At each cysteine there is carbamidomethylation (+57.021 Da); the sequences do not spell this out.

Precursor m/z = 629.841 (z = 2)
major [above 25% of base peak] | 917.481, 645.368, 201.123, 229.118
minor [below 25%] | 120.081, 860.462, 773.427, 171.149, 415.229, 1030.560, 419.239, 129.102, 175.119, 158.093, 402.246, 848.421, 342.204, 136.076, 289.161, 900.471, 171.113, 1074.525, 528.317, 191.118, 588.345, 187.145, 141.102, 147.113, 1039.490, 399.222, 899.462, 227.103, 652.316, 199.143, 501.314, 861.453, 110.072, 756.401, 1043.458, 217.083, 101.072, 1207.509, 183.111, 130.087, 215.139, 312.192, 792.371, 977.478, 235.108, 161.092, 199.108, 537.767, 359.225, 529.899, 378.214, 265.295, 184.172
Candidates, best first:
1. DLIGSQGSVINR 99%
Intensity explained: 68% | Bonds covered: 10 of 11 | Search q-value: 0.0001
Identified fragments: y1 175.12 | y2 289.16 | y3 402.25 | y4 501.31 | y5 588.35 | y6 645.37 | y7 773.43 | y8 860.46 | y9 917.48 | y10 1030.56 | b2 229.12 | b3 342.20 | b4 399.22 | y1-NH3 158.09 | y7-NH3 756.40 | y7-H2O++ 378.21 | y9-H2O 899.46 | a2 201.12 | IG internal 171.11 | Q immonium 101.07

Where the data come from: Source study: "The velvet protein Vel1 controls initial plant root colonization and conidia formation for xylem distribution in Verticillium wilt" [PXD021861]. This one is from Verticillium dahliae JR2. Recorded for this sample: strain: JR2; material: mycelium; medium: potato dextrose medium; time: 72 h growth; extract: GFP-Trap affinity pull-down. Protease used: trypsin. The spectra were recorded on Q Exactive HF. Fragment m/z values are singly charged equivalents where a charge could be assigned, and as recorded otherwise.